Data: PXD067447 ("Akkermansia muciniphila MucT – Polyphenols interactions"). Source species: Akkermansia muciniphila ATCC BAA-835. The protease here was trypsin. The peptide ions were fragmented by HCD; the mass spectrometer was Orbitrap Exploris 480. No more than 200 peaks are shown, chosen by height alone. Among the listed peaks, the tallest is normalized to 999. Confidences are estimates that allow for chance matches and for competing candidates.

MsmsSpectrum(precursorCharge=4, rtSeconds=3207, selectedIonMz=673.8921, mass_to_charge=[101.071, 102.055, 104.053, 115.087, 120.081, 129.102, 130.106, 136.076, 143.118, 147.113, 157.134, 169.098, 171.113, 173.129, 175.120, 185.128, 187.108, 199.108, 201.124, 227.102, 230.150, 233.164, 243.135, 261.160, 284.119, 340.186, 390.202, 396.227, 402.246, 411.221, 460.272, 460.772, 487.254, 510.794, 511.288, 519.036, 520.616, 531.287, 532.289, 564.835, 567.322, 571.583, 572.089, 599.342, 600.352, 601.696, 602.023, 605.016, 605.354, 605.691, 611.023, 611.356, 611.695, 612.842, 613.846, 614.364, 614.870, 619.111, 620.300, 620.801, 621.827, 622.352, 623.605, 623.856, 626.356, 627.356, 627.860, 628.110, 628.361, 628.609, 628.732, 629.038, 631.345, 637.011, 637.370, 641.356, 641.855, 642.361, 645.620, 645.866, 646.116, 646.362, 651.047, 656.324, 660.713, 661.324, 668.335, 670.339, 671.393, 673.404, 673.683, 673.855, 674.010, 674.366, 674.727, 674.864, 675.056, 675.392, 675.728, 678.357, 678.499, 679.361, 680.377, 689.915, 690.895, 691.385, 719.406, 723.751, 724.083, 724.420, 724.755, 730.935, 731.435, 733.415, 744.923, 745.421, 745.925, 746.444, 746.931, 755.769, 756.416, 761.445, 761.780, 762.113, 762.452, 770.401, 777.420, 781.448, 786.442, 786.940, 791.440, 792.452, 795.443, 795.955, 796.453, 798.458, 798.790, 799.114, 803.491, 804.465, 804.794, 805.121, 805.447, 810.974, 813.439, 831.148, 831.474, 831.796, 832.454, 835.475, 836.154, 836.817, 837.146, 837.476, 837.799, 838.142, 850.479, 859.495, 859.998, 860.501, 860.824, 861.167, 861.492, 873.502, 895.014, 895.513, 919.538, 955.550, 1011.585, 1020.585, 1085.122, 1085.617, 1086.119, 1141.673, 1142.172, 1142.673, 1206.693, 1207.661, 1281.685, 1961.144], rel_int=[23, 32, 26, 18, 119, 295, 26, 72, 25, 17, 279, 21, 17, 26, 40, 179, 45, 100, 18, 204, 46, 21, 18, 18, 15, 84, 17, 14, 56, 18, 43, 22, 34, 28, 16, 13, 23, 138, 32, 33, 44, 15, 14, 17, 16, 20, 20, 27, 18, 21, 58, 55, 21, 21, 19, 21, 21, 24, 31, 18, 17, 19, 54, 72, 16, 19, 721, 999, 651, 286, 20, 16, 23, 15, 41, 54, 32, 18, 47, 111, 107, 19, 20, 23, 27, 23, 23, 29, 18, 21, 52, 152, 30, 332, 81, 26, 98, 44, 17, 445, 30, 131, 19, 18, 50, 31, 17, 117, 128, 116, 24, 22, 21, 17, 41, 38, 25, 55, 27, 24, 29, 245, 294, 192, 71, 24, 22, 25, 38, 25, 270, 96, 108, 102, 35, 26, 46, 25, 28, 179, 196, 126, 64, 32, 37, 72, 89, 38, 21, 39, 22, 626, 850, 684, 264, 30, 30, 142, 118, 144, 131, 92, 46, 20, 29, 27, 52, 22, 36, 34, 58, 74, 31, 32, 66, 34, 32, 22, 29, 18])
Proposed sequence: IAPELFLKRLMVGGFTKIFELNR [0.99]
PTMs: none
Cleavages seen: 17 of 22
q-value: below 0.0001
Source protein: Lysine--tRNA ligase (lysS, B2UQ97)
Measured neutral mass: 2691.539 Da
Peak identities: 175.120 (y1); 402.246 (y3); 531.287 (y4); 678.357 (y5); 791.440 (y6); 396.227 (y6(2+)); 919.538 (y7); 460.272 (y7(2+)); 1020.585 (y8); 510.794 (y8(2+)); 612.842 (y10(2+)); 1281.685 (y11); 641.356 (y11(2+)); 690.895 (y12(2+)); 756.416 (y13(2+)); 1011.585 (y17(2+)); 1085.122 (y18(2+)); 723.751 (y18(3+)); 1141.673 (y19(2+)); 761.445 (y19(3+)); 804.465 (y20(3+)); 836.817 (y21(3+)); 627.860 (y21(4+)); 860.501 (y22(3+)); 645.620 (y22(4+)); 185.128 (b2); 411.221 (b4); 661.324 (y5-NH3); 1207.661 (y10-NH3); 157.134 (a2); 340.186 (internal-PEL); 390.202 (internal-ELF); 487.254 (internal-PELF); 102.055 (Imm-E); 104.053 (Imm-M); 120.081 (Imm-F); 460.772 (y7(2+) M+1); 532.289 (y4 M+1); 628.110 (y21(4+) M+1); 628.361 (y21(4+) M+2); 628.609 (y21(4+) M+3); 641.855 (y11(2+) M+1); 642.361 (y11(2+) M+2); 645.866 (y22(4+) M+1); 646.116 (y22(4+) M+2); 646.362 (y22(4+) M+3); 679.361 (y5 M+1); 724.083 (y18(3+) M+1); 724.420 (y18(3+) M+2); 724.755 (y18(3+) M+3); 761.780 (y19(3+) M+1); 762.113 (y19(3+) M+2); 762.452 (y19(3+) M+3); 804.794 (y20(3+) M+1); 805.121 (y20(3+) M+2); 837.146 (y21(3+) M+1); 837.476 (y21(3+) M+2); 1085.617 (y18(2+) M+1); 1086.119 (y18(2+) M+2); 1142.172 (y19(2+) M+1); 1142.673 (y19(2+) M+2)